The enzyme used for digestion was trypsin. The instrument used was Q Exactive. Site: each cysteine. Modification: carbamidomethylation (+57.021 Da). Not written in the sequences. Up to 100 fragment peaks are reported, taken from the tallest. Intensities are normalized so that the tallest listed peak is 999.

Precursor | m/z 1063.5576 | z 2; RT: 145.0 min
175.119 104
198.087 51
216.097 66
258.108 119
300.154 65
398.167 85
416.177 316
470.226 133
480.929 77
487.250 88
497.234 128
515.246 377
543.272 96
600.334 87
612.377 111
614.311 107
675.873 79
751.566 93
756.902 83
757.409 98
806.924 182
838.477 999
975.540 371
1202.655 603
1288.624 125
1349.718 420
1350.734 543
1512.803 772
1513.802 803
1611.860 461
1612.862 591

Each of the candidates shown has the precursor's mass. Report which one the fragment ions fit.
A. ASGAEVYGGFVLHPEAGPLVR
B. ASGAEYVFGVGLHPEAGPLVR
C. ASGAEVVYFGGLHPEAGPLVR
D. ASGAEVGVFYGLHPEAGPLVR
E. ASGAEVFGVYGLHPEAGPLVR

ASGAEVVYFGGLHPEAGPLVR (C). Matched b and y ions per candidate: 9 for A, 7 for B, 14 for C, 9 for D and 9 for E.

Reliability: firm
Peaks accounted for: 175.119 [y1], 198.087 [b3-H2O], 216.097 [b3], 258.108 [internal-GAE], 300.154 [internal-AEV], 398.167 [b5-H2O], 416.177 [b5], 487.250 [a6], 497.234 [b6-H2O], 515.246 [b6], 612.377 [y6], 614.311 [b7], 756.902 [y14++], 757.409 [y14++ M+1], 838.477 [y8], 975.540 [y9], 1202.655 [y12], 1288.624 [b13], 1349.718 [y13], 1512.803 [y14], 1513.802 [y14 M+1], 1611.860 [y15], 1612.862 [y15 M+1]